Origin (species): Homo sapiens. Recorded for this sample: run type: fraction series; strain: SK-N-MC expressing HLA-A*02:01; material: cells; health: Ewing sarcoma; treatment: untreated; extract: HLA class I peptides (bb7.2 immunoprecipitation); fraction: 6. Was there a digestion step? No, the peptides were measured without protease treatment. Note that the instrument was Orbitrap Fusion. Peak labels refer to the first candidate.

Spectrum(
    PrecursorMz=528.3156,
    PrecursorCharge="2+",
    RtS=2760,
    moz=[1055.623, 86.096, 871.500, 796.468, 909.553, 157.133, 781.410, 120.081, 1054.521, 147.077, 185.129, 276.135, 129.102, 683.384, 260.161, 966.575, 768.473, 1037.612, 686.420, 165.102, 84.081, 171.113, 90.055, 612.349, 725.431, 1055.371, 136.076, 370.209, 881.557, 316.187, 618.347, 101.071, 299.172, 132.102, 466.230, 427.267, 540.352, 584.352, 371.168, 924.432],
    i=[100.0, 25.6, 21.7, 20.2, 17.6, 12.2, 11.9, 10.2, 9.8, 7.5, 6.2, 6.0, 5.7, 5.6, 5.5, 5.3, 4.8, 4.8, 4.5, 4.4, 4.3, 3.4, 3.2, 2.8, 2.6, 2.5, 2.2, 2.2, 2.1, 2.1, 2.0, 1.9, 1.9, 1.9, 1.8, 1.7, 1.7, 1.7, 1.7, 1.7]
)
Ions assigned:
1055.623 parent
86.096 imm L/I
871.500 y9
796.468 b8
909.553 b9
157.133 a2
147.077 y2
185.129 b2
683.384 b7
260.161 y3
966.575 b10
768.473 a8
686.420 y7
84.081 imm K-NH3
171.113 int. LG
90.055 y1
370.209 b4
881.557 a9
101.071 imm Q
299.172 int. LGQ
427.267 int. LGQK
Putative IDs:
- ALGQKQGILGA	high, 99%
PTMs: none
Monoisotopic mass: 1054.6135 Da
Mass error: +3.0 ppm
Matched intensity: 77%
Bonds covered: 6 of 10
Taxon: Homo sapiens
Precursor neutral mass: 1054.617 Da
Stretches of unproven order: A1-L2, G3-Q4, K5-G7